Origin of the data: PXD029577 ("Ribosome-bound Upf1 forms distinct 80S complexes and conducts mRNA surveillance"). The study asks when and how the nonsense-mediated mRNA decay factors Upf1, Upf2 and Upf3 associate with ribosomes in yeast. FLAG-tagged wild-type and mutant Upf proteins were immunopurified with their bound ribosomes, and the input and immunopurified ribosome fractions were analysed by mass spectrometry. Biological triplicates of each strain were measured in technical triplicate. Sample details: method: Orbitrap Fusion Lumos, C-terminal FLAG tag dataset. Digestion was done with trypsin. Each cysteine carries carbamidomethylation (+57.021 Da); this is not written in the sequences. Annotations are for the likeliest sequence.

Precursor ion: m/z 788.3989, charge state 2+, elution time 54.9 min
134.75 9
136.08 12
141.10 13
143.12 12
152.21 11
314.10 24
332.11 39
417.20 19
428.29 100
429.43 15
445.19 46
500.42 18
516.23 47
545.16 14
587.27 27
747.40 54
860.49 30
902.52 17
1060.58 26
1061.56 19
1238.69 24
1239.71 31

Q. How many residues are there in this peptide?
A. Its length is 15 residues.

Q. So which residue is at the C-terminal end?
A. The residue is lysine (K).

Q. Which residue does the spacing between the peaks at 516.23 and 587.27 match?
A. A gap of 71.04 fits alanine (A), residue mass 71.04.

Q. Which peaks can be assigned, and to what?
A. 428.29 (y(4)) | 747.40 (y(7)) | 516.23 (b(5)) | 445.19 (b(4)) | 332.11 (b(3)) | 860.49 (y(8)) | 587.27 (b(6)) | 314.10 (b(3)-H2O) | 417.20 (a(4))

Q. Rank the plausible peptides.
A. [Acetyl]-SSDLAAELGFDPALK
ID confidence: 99%